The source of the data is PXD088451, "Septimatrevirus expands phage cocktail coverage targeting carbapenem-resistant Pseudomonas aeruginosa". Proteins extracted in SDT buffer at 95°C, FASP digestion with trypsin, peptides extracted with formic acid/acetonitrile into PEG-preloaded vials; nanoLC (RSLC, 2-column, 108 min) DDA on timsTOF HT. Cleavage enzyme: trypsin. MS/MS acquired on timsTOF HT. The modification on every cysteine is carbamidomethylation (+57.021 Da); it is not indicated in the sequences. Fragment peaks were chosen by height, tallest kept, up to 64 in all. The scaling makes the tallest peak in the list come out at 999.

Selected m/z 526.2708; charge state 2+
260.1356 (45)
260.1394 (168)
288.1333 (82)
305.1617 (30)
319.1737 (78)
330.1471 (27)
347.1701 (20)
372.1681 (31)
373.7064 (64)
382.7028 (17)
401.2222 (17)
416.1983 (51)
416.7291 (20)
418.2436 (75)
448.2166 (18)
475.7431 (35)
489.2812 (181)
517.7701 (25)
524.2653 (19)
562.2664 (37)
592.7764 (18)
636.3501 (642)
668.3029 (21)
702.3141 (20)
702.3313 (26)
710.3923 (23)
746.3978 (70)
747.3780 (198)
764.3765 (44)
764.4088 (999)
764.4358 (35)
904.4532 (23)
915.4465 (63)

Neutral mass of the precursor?
The expression (m/z − 1.00728) × 2 evaluates to 1050.527 Da.

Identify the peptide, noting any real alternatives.
TWQFAVGSR
Conf.: confident

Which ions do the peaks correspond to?
319.17: y3, 418.24: y4, 489.28: y5, 636.35: y6, 764.41: y7, 475.74: y8++, 288.13: b2, 416.20: b3, 746.40: y7-H2O, 747.38: y7-NH3, 373.71: y7-H2O++, 260.14: a2, 347.17: int(QFA)